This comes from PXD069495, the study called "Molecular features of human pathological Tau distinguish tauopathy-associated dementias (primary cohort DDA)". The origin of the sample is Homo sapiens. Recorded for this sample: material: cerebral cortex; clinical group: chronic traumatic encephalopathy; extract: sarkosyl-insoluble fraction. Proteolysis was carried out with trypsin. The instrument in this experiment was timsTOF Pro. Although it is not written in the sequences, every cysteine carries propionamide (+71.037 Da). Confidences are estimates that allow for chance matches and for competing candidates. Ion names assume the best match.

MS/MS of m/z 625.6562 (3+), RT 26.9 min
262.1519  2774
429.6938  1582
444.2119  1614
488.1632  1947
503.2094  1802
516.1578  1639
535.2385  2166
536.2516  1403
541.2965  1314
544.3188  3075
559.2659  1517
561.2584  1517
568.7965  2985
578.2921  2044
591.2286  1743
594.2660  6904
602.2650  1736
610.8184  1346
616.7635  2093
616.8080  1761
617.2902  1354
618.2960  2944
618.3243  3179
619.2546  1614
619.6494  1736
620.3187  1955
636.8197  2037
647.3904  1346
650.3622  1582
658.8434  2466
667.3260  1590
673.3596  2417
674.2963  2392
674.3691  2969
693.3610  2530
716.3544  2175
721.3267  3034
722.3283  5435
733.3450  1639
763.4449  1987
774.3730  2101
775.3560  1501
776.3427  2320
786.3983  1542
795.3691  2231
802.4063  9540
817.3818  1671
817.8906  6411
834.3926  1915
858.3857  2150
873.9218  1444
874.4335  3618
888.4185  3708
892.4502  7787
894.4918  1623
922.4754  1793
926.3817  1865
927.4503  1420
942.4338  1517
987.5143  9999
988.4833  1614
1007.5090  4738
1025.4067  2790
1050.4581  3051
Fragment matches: 544.3188 -> y4, 559.2659 -> b5, 619.6494 -> precursor-H2O^3, 658.8434 -> y11^2, 673.3596 -> y5, 674.2963 -> b6, 716.3544 -> y12^2, 775.3560 -> b7, 802.4063 -> y6, 817.3818 -> y14^2, 873.9218 -> y15^2, 888.4185 -> b8, 927.4503 -> b9-H2O, 987.5143 -> y8
Call: KLSDDN[+0.9840]TIGKEEIQQR (very strong)
Mods: deamidation on N6 | Chemical formula: C77H131N23O31 | Theoretical neutral mass: 1873.9381 Da | Precursor mass error: +4.6 ppm | Cleavages seen: 10 of 15 | Protein: Spectrin alpha chain, non-erythrocytic 1 (SPTAN1, Q13813) | Residues: 1829-1844 | Order not shown by the fragments: S3-D4, G9-K10, I13-R16